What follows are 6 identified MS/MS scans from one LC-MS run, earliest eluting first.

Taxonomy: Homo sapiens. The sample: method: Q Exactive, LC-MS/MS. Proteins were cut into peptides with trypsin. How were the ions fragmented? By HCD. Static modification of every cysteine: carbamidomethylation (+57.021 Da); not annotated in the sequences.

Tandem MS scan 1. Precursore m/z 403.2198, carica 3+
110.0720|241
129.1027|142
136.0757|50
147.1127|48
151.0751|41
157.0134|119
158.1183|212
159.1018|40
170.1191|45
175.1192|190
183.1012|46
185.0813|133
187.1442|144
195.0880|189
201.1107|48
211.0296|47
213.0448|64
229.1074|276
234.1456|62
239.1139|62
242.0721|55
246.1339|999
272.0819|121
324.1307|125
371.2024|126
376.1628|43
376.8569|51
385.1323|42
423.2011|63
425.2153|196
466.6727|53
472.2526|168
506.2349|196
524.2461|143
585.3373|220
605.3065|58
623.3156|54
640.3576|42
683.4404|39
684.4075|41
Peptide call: GHEVTVLTHSK
Confidence in the match: confident
Peak labels: 147.1127 y1 | 234.1456 y2 | 371.2024 y3 | 472.2526 y4 | 585.3373 y5 | 684.4075 y6 | 195.0880 b2 | 324.1307 b3 | 423.2011 b4 | 524.2461 b5 | 623.3156 b6 | 129.1027 y1-H2O | 506.2349 b5-H2O | 605.3065 b6-H2O | 110.0720 Imm-H

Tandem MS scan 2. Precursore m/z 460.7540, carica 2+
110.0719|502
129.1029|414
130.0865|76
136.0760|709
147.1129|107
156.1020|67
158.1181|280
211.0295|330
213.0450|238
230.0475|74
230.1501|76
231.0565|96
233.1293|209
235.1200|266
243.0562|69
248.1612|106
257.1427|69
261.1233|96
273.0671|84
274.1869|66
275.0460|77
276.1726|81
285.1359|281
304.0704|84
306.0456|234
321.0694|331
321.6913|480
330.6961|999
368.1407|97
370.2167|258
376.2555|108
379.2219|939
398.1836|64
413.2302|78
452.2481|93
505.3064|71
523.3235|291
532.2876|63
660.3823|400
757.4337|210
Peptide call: YPHFKTK
Confidence in the match: confident
Peak labels: 147.1129 y1 | 248.1612 y2 | 376.2555 y3 | 523.3235 y4 | 660.3823 y5 | 330.6961 y5++ | 757.4337 y6 | 379.2219 y6++ | 261.1233 b2 | 398.1836 b3 | 129.1029 y1-H2O | 130.0865 y1-NH3 | 230.1501 y2-H2O | 321.6913 y5-H2O++ | 370.2167 y6-H2O++ | 233.1293 a2 | 235.1200 PH internal | 276.1726 FK internal | 285.1359 HF internal | 413.2302 HFK internal | 110.0719 Imm-H | 136.0760 Imm-Y

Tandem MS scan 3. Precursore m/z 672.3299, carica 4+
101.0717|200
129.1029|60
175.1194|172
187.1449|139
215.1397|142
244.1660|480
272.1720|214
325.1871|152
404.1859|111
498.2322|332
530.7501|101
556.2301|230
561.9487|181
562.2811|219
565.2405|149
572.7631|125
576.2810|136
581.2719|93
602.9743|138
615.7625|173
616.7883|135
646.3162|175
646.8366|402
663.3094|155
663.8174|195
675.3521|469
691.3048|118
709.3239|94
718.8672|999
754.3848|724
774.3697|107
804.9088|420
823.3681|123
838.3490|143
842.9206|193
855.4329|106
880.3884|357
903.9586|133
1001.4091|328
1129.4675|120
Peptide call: REPDPNGGGPTTASGPPAAAEEAQRPR
Confidence in the match: probable
Peak labels: 175.1194 y1 | 272.1720 y2 | 646.8366 y12++ | 675.3521 y13++ | 718.8672 y14++ | 754.3848 y15++ | 804.9088 y16++ | 855.4329 y17++ | 903.9586 y18++ | 602.9743 y18+++ | 498.2322 b4 | 709.3239 b6 | 823.3681 b8 | 880.3884 b9 | 530.7501 b11-H2O++ | 581.2719 b12-H2O++ | 616.7883 b13-H2O++ | 101.0717 Imm-Q

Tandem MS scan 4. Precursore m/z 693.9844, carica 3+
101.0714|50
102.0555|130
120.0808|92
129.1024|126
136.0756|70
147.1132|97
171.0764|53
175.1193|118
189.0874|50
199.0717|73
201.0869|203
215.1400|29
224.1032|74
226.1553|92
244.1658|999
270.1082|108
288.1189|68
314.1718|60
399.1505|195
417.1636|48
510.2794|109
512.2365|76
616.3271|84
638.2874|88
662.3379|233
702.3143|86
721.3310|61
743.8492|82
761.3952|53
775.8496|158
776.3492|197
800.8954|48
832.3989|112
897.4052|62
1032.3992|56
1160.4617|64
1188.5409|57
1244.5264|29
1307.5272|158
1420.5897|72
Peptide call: ESAELFQSDEM[Oxidation]RPANDPK
Confidence in the match: probable
Peak labels: 147.1132 y1 | 244.1658 y2 | 1188.5409 y10 | 638.2874 y11++ | 702.3143 y12++ | 775.8496 y13++ | 832.3989 y14++ | 288.1189 b3 | 417.1636 b4 | 129.1024 y1-H2O | 226.1553 y2-H2O | 743.8492 y13-CH4SO++ | 199.0717 b2-H2O | 270.1082 b3-H2O | 399.1505 b4-H2O | 512.2365 b5-H2O | 102.0555 a1 | 189.0874 a2 | 201.0869 AE internal | 314.1718 AEL internal | 101.0714 Imm-Q | 120.0808 Imm-F | 776.3492 y13++ 13C

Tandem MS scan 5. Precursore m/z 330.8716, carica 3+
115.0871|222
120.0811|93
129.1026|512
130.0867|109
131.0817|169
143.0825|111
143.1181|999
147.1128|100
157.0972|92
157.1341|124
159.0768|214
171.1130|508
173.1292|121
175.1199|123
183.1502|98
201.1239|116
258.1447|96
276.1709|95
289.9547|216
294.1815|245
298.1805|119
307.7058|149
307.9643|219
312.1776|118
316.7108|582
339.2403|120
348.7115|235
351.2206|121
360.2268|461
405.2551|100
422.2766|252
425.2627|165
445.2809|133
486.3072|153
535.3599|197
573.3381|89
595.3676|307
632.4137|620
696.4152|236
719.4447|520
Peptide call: TGLSPLKFK
Confidence in the match: confident
Peak labels: 147.1128 y1 | 294.1815 y2 | 422.2766 y3 | 535.3599 y4 | 632.4137 y5 | 316.7108 y5++ | 719.4447 y6 | 360.2268 y6++ | 445.2809 y8++ | 159.0768 b2 | 129.1026 y1-H2O | 130.0867 y1-NH3 | 276.1709 y2-H2O | 351.2206 y6-H2O++ | 131.0817 a2 | 143.1181 GL-CO internal | 171.1130 GL internal | 173.1292 LS-CO internal | 201.1239 LS internal | 258.1447 GLS internal | 339.2403 PLK internal | 486.3072 PLKF internal | 120.0811 Imm-F

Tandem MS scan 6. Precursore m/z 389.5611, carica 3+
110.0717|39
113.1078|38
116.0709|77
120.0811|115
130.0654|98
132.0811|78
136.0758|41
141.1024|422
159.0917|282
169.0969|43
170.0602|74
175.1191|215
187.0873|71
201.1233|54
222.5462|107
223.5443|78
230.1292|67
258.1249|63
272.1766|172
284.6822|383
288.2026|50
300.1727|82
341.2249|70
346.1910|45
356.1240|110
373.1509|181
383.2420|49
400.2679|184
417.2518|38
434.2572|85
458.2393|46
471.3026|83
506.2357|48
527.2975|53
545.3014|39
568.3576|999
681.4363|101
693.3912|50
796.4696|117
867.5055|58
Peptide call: IWADIPAPKR
Confidence in the match: confident
Peak labels: 175.1191 y1 | 400.2679 y3 | 471.3026 y4 | 568.3576 y5 | 284.6822 y5++ | 681.4363 y6 | 341.2249 y6++ | 796.4696 y7 | 867.5055 y8 | 434.2572 y8++ | 527.2975 y9++ | 300.1727 b2 | 383.2420 y3-NH3 | 272.1766 a2 | 141.1024 PA-CO internal | 169.0969 PA internal | 230.1292 WA-CO internal | 258.1249 WA internal | 373.1509 WAD internal | 159.0917 Imm-W